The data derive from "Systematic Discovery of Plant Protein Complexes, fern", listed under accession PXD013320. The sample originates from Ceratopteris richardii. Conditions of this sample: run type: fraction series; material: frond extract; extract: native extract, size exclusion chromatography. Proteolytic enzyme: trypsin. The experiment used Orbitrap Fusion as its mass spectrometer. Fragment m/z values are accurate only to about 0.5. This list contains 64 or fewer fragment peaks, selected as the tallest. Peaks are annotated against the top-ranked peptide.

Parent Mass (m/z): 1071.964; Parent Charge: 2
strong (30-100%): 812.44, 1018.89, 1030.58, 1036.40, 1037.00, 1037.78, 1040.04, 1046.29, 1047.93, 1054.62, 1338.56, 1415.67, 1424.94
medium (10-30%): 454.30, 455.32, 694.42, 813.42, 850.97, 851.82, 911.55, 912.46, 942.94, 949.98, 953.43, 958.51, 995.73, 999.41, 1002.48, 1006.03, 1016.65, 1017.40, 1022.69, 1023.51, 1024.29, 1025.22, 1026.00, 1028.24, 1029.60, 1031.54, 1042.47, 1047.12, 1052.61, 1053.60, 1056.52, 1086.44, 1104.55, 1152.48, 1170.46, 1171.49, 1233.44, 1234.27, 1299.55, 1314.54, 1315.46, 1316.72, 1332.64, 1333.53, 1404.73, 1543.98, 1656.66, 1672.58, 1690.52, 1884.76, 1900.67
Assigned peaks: 812.44: y7, 911.55: y8 +V, 1152.48: y10-NH3, 455.32: b4-NH3, 1086.44: b9-NH3, 1314.54: b11-NH3, 1672.58: b14-NH3, 454.30: y4 or b4-H2O, 813.42: y7 iso1, 912.46: y8 iso1
Shortlist:
1. EVNEEEDEEEVNDEPIPK, probability 60%
Observed mass: 2141.913 Da